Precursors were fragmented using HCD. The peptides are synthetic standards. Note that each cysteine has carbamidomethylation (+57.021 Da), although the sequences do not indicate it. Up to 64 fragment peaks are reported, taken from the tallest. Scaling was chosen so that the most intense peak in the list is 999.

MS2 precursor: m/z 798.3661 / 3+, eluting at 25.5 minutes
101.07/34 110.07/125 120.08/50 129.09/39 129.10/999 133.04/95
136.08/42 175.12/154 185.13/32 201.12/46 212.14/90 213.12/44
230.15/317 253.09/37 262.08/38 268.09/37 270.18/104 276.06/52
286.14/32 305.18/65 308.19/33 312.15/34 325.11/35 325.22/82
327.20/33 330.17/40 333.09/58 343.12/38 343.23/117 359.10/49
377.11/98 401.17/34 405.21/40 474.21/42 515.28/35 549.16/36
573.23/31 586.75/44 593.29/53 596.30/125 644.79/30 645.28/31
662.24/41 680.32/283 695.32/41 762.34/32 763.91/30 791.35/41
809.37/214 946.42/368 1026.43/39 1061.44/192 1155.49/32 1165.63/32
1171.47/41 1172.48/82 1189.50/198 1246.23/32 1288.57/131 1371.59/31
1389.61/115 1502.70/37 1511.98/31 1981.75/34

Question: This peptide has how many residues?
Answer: A total of 21 residues.

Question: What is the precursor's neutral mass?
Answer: M = (m/z − 1.00728) × 3 = 2392.076 Da.

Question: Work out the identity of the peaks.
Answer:
946.42 y8
230.15 b2
680.32 y6
809.37 y7
1189.50 y10
1061.44 y9
175.12 y1
1288.57 y11
110.07 imm(H)
343.23 b3
1389.61 y12
377.11 internal DCT
133.04 imm(C(cam))
212.14 b2-H2O
325.22 b3-H2O
1172.48 y10-NH3
333.09 internal GDC
593.29 y5
276.06 internal DC
359.10 internal DCT-H2O
201.12 internal TV
213.12 b2-NH3
586.75 y10-NH3(2+)
791.35 y7-H2O
695.32 y12(2+)
330.17 internal TDL
405.21 y3
262.08 internal CT
1502.70 y13
515.28 b5
101.07 imm(Q)
286.14 internal IGD
1371.59 y12-H2O
644.79 y11(2+)

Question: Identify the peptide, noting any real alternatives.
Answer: TKIGDCTDLTVQDHESSTTER
Match probability: 99%
Other contenders: none found

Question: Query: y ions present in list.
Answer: y1, y3, y5, y6, y7, y8, y9, y10, y11, y12 and y13.

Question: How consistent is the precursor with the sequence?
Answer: A theoretical m/z of 798.3677 puts the error at -2.0 ppm.